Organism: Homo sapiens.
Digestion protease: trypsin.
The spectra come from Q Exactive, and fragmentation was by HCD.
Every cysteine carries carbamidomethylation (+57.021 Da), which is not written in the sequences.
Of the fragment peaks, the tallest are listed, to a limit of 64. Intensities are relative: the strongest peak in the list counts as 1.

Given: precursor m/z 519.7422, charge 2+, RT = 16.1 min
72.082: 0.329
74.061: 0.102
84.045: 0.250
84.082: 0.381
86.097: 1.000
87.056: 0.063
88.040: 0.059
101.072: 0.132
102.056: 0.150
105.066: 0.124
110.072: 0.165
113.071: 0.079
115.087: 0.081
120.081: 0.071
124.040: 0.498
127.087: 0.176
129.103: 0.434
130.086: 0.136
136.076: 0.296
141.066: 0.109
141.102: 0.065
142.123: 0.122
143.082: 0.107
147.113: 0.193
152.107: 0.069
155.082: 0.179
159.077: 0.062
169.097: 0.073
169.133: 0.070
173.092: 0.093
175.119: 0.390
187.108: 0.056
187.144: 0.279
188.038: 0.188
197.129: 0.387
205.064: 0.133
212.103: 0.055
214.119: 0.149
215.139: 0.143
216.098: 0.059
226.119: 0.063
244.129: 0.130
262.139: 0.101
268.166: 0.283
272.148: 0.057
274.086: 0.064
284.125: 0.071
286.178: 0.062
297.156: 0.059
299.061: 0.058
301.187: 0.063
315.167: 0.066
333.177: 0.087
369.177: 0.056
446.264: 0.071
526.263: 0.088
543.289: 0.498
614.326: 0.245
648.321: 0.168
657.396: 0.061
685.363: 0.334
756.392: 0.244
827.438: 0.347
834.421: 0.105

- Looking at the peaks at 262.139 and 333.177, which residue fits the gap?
  Observed 71.038, residue mass 71.037, matched to alanine (A).

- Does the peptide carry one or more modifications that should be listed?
  Yes, it bears oxidation on M2.

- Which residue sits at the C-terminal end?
  Lysine, written K.

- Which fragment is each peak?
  {"imm. V": 72.082, "imm. K-NH3": 84.082, "imm. L/I": 86.097, "imm. D": 88.040, "y1-H2O": 129.103, "y1-NH3": 130.086, "b2-CH4SO": 141.066, "y1": 147.113, "b2": 205.064, "y2-H2O": 244.129, "y2": 262.139, "b3-H2O": 274.086, "y3-H2O": 315.167, "y3": 333.177, "y4": 446.264, "y6": 648.321, "y8": 834.421}

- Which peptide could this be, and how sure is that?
  GM[Oxidation]SVSDLADK 99%

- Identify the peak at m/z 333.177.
  The peak at m/z 333.177 is y3: the last 3 residues (ADK), charge 1+.

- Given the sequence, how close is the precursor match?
  Theory gives m/z 519.7422; the error is then -0.1 ppm.

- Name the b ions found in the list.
  b2.